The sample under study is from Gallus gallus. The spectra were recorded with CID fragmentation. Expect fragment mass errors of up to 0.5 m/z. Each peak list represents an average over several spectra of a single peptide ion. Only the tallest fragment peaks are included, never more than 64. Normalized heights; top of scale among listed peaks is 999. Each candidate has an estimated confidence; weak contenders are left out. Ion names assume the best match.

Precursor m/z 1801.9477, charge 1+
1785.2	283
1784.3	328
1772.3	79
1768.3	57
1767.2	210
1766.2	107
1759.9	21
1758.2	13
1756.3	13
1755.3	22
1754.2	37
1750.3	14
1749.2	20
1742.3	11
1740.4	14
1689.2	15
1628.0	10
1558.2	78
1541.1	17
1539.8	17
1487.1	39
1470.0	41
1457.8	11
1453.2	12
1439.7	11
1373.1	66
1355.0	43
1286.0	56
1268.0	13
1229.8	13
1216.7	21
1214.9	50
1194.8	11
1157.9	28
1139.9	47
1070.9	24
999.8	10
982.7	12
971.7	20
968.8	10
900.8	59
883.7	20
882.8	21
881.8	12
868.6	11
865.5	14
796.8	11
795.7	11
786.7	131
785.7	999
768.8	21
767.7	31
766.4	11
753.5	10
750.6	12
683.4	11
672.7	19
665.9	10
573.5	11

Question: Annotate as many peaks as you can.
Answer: [(785.7, "y7"), (900.8, "y8"), (1070.9, "y10"), (1157.9, "y11"), (1214.9, "y12"), (1286.0, "y13"), (1784.3, "parent-H2O"), (786.7, "y7 M+1")]

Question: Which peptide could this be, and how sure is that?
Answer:
1. LMANSAGSVADLVEVGIR (confidence 99%)

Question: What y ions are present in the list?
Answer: y7, y8, y10, y11, y12 and y13.

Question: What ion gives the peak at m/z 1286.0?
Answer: At m/z 1286.0: y13, corresponding to the last 13 residues (AGSVADLVEVGIR), charge 1+.

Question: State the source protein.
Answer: Vitellogenin-2 (VTG2, P02845), residues 666 to 683.

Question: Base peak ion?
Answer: m/z 785.7 is y7: the last 7 residues (LVEVGIR), charge 1+.